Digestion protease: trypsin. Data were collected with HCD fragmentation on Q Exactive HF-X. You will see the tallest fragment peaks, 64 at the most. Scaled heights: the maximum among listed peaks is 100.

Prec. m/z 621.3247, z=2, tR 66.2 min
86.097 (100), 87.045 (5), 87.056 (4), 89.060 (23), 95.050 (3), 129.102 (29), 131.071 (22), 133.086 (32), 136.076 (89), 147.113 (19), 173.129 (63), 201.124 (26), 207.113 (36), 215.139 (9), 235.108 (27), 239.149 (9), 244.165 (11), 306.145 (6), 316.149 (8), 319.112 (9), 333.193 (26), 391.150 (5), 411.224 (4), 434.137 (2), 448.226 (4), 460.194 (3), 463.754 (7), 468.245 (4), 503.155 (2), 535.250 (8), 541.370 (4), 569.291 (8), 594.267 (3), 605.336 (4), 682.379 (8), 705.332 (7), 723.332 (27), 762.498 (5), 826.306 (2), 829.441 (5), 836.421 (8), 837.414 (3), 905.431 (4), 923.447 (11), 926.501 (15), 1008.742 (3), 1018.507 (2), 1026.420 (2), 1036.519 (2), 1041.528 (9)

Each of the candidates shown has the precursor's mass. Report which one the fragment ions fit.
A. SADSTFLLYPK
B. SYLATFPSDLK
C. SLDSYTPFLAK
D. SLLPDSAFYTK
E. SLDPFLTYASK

E. How many b and y ions does each candidate match? 2 for A, 1 for B, 6 for C, 4 for D and 10 for E.

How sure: 99%
Fragment assignments: imm(L/I) = 86.097 | imm(Y) = 136.076 | a2 = 173.129 | int. YA-CO = 207.113 | y1-H2O = 129.102 | int. YA = 235.108 | b2 = 201.124 | y1 = 147.113 | y8 = 926.501 | int. LT = 215.139 | y9 = 1041.528 | y5 = 569.291 | b3 = 316.149 | y6 = 682.379 | y8²⁺ = 463.754 | y7 = 829.441 | y4 = 468.245